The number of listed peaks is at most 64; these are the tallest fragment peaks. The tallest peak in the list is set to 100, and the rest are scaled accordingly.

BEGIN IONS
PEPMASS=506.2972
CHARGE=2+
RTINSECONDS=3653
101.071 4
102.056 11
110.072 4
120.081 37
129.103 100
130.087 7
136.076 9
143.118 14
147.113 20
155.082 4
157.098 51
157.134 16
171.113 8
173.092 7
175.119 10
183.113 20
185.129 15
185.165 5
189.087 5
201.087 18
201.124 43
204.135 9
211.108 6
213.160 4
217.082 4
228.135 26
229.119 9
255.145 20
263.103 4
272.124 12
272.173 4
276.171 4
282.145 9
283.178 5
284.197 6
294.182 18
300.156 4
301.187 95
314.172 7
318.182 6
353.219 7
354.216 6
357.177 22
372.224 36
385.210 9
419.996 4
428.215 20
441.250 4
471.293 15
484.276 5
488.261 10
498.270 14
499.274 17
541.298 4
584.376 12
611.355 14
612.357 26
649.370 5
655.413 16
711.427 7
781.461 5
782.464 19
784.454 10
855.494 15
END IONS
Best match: (carb)-IAEAIVAPGK
Estimated confidence: strong
Molecular formula: C45H78N12O14 | Precursor mass error: +3.8 ppm | Intensity explained: 63% | Cleavages seen: 9 of 9 | From protein: Fructose-bisphosphate aldolase (LOC116288771, A0A6P8H7K2) | Protein positions: 16-25 | Stretches of unproven order: none
Fragment matches:
  147.113 y_1
  204.135 y_2
  301.187 y_3
  372.224 y_4
  471.293 y_5
  584.376 y_6
  655.413 y_7
  784.454 y_8
  855.494 y_9
  157.098 b_1
  228.135 b_2
  357.177 b_3
  428.215 b_4
  541.298 b_5
  130.087 y_1-NH3
  283.178 y_3-H2O
  354.216 y_4-H2O
  129.103 a_1
  143.118 int. VA-CO
  155.082 int. PG
  157.134 int. AI-CO
  171.113 int. VA
  173.092 int. AE-CO
  185.129 int. AI
  185.165 int. IV-CO
  201.087 int. AE
  213.160 int. IV
  272.124 int. AEA
  284.197 int. AIV
  314.172 int. EAI
  385.210 int. AEAI
  102.056 imm(E)

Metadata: Source species: Actinia fragacea. The sample: extract: SDT buffer protein extract, trypsin digest. The peptides come from proteins digested with trypsin. Instrument used: Q Exactive HF. Fragmentation used: HCD.